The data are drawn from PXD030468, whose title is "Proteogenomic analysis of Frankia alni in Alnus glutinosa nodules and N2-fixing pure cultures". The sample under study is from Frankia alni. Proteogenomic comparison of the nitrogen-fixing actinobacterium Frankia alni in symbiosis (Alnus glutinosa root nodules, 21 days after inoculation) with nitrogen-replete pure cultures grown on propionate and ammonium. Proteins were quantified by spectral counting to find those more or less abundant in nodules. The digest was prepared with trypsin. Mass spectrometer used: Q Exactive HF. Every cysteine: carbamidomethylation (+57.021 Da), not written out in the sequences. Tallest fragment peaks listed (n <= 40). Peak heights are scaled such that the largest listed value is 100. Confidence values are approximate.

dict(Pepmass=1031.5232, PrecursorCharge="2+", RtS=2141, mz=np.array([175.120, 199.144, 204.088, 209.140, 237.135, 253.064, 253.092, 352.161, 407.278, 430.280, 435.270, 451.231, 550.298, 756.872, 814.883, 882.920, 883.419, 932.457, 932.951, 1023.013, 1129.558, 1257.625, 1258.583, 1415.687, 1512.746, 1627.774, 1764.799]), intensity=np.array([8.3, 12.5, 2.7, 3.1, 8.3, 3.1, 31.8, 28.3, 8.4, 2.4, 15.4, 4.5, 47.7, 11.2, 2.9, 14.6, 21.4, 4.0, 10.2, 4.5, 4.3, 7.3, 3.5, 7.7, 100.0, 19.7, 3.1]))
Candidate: VVVHDPGTQNSTYAYALAR (firm)
Modifications: none | Theoretical neutral mass: 2061.0280 Da | Precursor error: +1.9 ppm | Explained intensity: 94% | Cleavages seen: 9 of 18 | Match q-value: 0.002 | From protein: Ferredoxin oxidoreductase beta-subunit (FRAAL6798, Q0RAW9) | Location: 287-305 | Organism: Frankia alni | Measured neutral mass: 2061.032 Da
What each peak is: {"y1+": 175.120, "b2+": 199.144, "internal VH-CO": 209.140, "internal VH": 237.135, "internal HD": 253.092, "internal VHD": 352.161, "a4+": 407.278, "y4+": 430.280, "b4+": 435.270, "internal VVHD": 451.231, "b5+": 550.298, "y14++": 756.872, "y16++": 882.920, "y16++ iso1": 883.419, "y17++": 932.457, "p-NH3++": 1023.013, "y10+": 1129.558, "y11+": 1257.625, "y13+": 1415.687, "y14+": 1512.746, "y15+": 1627.774, "y16+": 1764.799}